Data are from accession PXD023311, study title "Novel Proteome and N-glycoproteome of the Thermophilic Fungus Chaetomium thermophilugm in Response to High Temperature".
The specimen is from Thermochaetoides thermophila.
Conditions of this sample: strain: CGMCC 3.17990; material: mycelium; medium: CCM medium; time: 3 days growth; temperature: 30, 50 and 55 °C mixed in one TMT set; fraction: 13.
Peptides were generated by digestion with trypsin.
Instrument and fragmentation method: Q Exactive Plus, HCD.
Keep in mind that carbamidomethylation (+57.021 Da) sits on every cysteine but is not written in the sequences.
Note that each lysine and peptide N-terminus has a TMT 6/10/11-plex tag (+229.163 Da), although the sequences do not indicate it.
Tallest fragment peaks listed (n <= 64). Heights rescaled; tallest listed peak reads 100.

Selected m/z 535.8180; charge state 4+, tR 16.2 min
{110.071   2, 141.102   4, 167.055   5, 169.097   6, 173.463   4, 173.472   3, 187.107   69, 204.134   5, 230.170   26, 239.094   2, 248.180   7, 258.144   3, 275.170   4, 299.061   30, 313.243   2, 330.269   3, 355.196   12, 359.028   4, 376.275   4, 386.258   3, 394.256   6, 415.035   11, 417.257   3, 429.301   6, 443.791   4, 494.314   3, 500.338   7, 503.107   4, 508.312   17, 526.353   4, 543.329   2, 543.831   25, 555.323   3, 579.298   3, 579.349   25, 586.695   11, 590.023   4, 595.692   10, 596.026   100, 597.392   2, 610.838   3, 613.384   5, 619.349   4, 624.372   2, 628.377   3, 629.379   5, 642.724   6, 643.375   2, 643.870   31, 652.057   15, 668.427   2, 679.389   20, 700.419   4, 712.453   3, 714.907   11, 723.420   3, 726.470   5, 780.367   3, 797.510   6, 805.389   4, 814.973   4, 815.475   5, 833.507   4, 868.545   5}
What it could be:
#1 KAEVEAAEAAKPAPA (99%)
Monoisotopic mass: 2139.2508 Da
Precursor mass error: -3.7 ppm
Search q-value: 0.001
From protein: beta-glucosidase (CTHT_0070390, G0SHK8)
Protein positions: 475-489
Taxon: Chaetomium thermophilum
Observed mass: 2139.243 Da
Residues the ladder does not order: K1-E3, P14-A15
Matched peaks:
{110.071   2 "none", 141.102   4 "none", 167.055   5 "none", 169.097   6 "y2-H2O", 173.463   4 "none", 173.472   3 "none", 187.107   69 "y2", 204.134   5 "none", 230.170   26 "tag ion", 239.094   2 "none", 248.180   7 "none", 258.144   3 "y3", 275.170   4 "none", 299.061   30 "none", 313.243   2 "none", 330.269   3 "none", 355.196   12 "y4", 359.028   4 "none", 376.275   4 "none", 386.258   3 "none", 394.256   6 "b3^2", 415.035   11 "none", 417.257   3 "none", 429.301   6 "int. AK", 443.791   4 "b4^2", 494.314   3 "none", 500.338   7 "int. AAK", 503.107   4 "none", 508.312   17 "b5^2", 526.353   4 "int. AKP", 543.329   2 "none", 543.831   25 "b6^2", 555.323   3 "none", 579.298   3 "none", 579.349   25 "b7^2", 586.695   11 "none", 590.023   4 "none", 595.692   10 "none", 596.026   100 "b11^3", 597.392   2 "int. AAKP", 610.838   3 "none", 613.384   5 "none", 619.349   4 "none", 624.372   2 "none", 628.377   3 "b12^3", 629.379   5 "int. EAAK", 642.724   6 "none", 643.375   2 "none", 643.870   31 "b8^2", 652.057   15 "b13^3", 668.427   2 "none", 679.389   20 "b9^2", 700.419   4 "none", 712.453   3 "y5", 714.907   11 "b10^2", 723.420   3 "none", 726.470   5 "none", 780.367   3 "none", 797.510   6 "none", 805.389   4 "none", 814.973   4 "none", 815.475   5 "none", 833.507   4 "none", 868.545   5 "none"}